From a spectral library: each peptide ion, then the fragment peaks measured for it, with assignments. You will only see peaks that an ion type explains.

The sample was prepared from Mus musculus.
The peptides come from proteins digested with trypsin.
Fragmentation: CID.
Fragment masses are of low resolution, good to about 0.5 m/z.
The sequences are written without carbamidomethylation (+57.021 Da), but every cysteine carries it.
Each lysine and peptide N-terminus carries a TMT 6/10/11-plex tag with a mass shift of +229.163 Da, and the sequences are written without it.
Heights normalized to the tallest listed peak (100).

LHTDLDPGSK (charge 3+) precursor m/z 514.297
309.2 67 y4^2+
366.5 3 y5^2+
376.2 4 y1
405.2 6 b5^2+
453.7 9 b6-18^2+
462.8 100 b6^2+
480.1 3 b2
508.2 26 precursor-18^3+
520.1 10 y3
521.0 2 y3 M+1
617.2 44 y4
618.2 4 y4 M+1
696.2 4 b4
732.2 4 y5
809.3 3 b5
924.2 27 b6
925.4 7 b6 M+1
Conf.: high

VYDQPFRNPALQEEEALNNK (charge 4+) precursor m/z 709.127
376.1 19 y1
490.1 31 y2
491.1 10 y2 M+1
587.1 30 y3-17
588.0 7 y3-17 M+1
604.2 70 y3
605.3 15 y3 M+1
607.1 11 b3
674.1 30 b9^2+
700.5 100 y16^3+ or b10-18^2+
744.1 83 y11^2+
766.0 66 b11^2+
788.3 6 y5
814.4 8 b5-18
830.0 50 b12^2+
958.9 18 b14^2+
1023.6 33 b15^2+
1059.2 100 b16^2+
Conf.: high

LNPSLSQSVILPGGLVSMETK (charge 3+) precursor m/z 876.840
376.3 38 y1
477.2 28 y2
588.2 10 y3-18
606.2 25 y3
624.3 49 y10^2+
634.9 100 b10^2+
680.8 13 y11^2+
691.4 98 b11^2+
719.3 9 y4-18
737.4 39 y4 or y12^2+
797.1 20 b14^2+
824.3 48 y5
825.5 12 y5 M+1
853.5 32 b15^2+
903.1 60 b16^2+
923.3 19 y6
946.6 27 b17^2+
1056.4 10 b8
1127.2 58 b20^2+
1155.5 16 b9
1247.5 62 y10
1248.6 35 y10 M+1
1268.5 22 b10
1269.5 14 b10 M+1
1381.6 63 b11
1382.7 34 b11 M+1
Conf.: high

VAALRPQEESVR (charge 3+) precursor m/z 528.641
175.2 15 y1
329.2 12 b1
361.2 32 y3
370.8 60 b5^2+
422.8 32 y7^2+
471.4 36 b3
490.1 27 y4
547.6 51 b8^2+
584.4 23 b4
601.1 11 y5-18
612.3 100 b9^2+
628.3 49 y11^2+
655.9 83 b10^2+
705.3 93 b11^2+
844.2 43 y7
Conf.: high